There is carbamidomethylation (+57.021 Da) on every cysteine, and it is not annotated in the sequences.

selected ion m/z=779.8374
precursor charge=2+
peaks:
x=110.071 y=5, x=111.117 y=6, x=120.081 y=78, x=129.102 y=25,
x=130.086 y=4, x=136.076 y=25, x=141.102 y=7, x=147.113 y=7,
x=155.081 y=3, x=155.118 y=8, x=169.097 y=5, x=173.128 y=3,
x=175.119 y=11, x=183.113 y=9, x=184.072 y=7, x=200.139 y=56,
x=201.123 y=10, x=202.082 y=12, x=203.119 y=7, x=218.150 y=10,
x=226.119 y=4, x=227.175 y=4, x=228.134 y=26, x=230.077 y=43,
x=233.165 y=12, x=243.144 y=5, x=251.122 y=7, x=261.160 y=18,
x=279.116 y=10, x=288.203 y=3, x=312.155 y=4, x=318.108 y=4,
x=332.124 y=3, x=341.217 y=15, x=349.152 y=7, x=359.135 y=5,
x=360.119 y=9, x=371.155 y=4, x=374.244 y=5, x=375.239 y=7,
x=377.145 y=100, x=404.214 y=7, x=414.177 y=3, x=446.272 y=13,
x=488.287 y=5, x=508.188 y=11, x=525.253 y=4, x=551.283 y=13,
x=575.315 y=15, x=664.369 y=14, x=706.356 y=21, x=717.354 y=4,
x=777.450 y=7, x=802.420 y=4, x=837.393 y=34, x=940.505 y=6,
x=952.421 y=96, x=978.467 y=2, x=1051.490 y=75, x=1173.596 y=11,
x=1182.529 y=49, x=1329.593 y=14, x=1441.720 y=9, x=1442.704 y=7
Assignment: NDFMVDMMEASLR [0.99]
Modified residues: none
Molecular formula: C64H103N17O22S3
Calculated mass: 1557.6626 Da
Share of listed intensity explained: 63%
Observed mass: 1557.660 Da
Order not fixed by the main ion series: N1-D2
Labelled peaks: 120.081 = immonium F | 173.128 = int(SL-CO) | 175.119 = y1 | 183.113 = int(SL-H2O) | 201.123 = int(SL) | 202.082 = a2 | 230.077 = b2 | 251.122 = int(FM-CO) | 279.116 = int(FM) | 288.203 = y2 | 349.152 = a3 | 359.135 = b3-H2O | 360.119 = b3-NH3 | 375.239 = y3 | 377.145 = b3 | 446.272 = y4 | 508.188 = b4 | 575.315 = y5 | 706.356 = y6 | 837.393 = y7 | 952.421 = y8 | 1051.490 = y9 | 1182.529 = y10 | 1329.593 = y11

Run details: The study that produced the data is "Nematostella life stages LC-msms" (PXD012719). Species sampled: Nematostella vectensis. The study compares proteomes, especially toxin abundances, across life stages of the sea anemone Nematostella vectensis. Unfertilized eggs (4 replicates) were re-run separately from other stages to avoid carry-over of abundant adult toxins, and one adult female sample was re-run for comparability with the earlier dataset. The protease here was trypsin. Which instrument? Q Exactive. Fragments with a clear isotope pattern were recalculated as singly charged ions.